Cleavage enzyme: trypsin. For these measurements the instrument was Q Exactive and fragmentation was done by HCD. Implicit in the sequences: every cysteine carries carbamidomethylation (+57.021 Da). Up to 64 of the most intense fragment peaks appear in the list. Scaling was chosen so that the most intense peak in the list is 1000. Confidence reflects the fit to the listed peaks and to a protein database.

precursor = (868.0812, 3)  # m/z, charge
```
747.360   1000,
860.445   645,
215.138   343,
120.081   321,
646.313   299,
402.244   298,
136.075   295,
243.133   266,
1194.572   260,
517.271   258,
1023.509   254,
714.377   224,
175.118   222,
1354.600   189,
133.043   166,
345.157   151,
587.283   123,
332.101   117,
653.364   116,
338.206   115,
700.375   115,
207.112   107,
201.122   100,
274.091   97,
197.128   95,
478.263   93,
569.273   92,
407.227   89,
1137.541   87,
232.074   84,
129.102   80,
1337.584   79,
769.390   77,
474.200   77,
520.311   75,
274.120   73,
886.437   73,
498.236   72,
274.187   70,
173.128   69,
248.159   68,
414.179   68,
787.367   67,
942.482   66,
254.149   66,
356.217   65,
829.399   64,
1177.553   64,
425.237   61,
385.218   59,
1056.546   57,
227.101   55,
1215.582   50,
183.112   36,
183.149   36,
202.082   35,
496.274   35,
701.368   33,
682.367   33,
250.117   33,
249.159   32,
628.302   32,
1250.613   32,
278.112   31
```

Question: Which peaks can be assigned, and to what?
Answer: 120.08 = imm. F; 133.04 = imm. C(cam); 136.08 = imm. Y; 173.13 = int LS-CO; 175.12 = y(1); 183.11 = int LS-H2O; 201.12 = int LS; 202.08 = int NS; 215.14 = a(2); 232.07 = int CA; 243.13 = b(2); 250.12 = int NY-CO; 274.12 = int LC; 274.19 = y(2); 278.11 = int NY; 332.10 = int CGN; 338.21 = b(3)-H2O; 345.16 = int LCA; 356.22 = b(3); 385.22 = y(3)-NH3; 402.24 = y(3); 498.24 = b(4)-H2O; 517.27 = y(4); 569.27 = y(9)^2; 587.28 = b(5); 628.30 = y(5)-H2O; 646.31 = y(5); 747.36 = y(6); 769.39 = b(7)-H2O; 787.37 = y(20)^3; 860.45 = y(7); 1023.51 = y(8); 1137.54 = y(9); 1177.55 = y(10)-NH3; 1194.57 = y(10); 1337.58 = y(11)-NH3; 1354.60 = y(11)

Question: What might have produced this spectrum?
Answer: {"EILCALSLNSFCGNYITEDQVR": "99%"}